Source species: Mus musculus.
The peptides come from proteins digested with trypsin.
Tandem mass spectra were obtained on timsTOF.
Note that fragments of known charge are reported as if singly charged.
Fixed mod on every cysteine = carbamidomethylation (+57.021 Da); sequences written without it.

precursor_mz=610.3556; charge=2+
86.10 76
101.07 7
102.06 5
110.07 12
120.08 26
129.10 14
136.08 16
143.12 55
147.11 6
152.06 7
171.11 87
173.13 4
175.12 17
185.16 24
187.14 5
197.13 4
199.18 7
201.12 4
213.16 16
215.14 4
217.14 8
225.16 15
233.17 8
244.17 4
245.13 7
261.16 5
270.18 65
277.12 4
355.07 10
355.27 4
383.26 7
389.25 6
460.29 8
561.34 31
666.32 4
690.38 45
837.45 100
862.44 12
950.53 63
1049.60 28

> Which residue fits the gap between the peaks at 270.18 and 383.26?
The residue mass of leucine or isoleucine (L/I) is 113.08, which matches the gap of 113.08.

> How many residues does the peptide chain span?
11 residues.

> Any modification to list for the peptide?
None to report.

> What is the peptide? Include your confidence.
AVVLFETATLR
Assignment confidence: 99%

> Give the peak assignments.
y7 = 837.45, b2 = 171.11, imm. L/I = 86.10, b3 = 270.18, y8 = 950.53, a2 = 143.12, y6 = 690.38, y5 = 561.34, y9 = 1049.60, imm. F = 120.08, int. VL-CO = 185.16, y1 = 175.12, int. VL = 213.16, int. LF-CO = 233.17, y4 = 460.29, b4 = 383.26, y3 = 389.25, imm. E = 102.06, int. LF = 261.16, int. TL-CO = 187.14, int. TL-H2O = 197.13, int. TL = 215.14, int. FE = 277.12, a4 = 355.27